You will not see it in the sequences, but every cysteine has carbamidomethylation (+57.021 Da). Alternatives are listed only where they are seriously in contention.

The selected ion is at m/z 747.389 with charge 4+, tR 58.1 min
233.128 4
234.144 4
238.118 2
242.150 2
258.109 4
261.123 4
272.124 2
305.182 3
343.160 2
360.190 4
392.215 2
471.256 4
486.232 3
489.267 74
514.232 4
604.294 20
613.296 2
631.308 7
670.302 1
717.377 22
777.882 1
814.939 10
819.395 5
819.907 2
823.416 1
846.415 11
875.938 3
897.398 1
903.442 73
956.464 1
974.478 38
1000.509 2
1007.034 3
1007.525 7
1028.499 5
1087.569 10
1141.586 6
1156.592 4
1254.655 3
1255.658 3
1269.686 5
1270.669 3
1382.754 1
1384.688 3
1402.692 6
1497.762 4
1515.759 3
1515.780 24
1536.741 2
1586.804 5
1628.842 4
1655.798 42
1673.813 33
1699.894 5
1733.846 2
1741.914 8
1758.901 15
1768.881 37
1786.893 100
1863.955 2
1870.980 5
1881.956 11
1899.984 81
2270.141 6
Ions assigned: {"b(17)": 1786.893, "b(18)": 1899.984, "y(5)": 489.267, "y(9)": 903.442, "b(16)-H2O": 1655.798, "y(10)": 974.478, "b(17)-H2O": 1768.881, "b(16)": 1673.813, "y(7)": 717.377, "y(6)": 604.294, "a(17)": 1758.901, "y(8)": 846.415, "b(18)-H2O": 1881.956, "y(11)": 1087.569, "b(6)": 631.308, "b(10)": 1028.499, "internal PY": 261.123, "y(5)-H2O": 471.256, "y(2)": 234.144, "internal PYV": 360.190, "b(5)-H2O": 514.232, "internal AGE": 258.109, "internal PY-CO": 233.128, "y(3)": 305.182, "b(19)++": 1007.034, "b(13)": 1384.688, "internal PSAS": 343.160, "y(4)": 392.215, "b(6)-H2O": 613.296, "a(10)": 1000.509, "internal LAG": 242.150, "b(3)": 272.124, "b(15)-H2O++": 777.882, "y(10)-H2O": 956.464}
Candidates:
#1 EAAPYVKPGDREATSTLILAGEIDPSASK 99%
Chemical formula: C130H212N34O46 | Theoretical neutral mass: 2985.5295 Da | Backbone bonds with an ion: 16 of 28 | Order taken from the database: E1-A3, P4-V6, K7-D10, R11-A13, T14-T16, S28-K29

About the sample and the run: Sample origin: Sordaria macrospora. Conditions of this sample: strain: R19027 (wild type); genotype: wild type; genome: PRJNA391581; material: mycelium; time: 7 days; medium: BMM liquid medium; method: trypsin digestion, pH 8. Enzyme used for proteolysis: trypsin.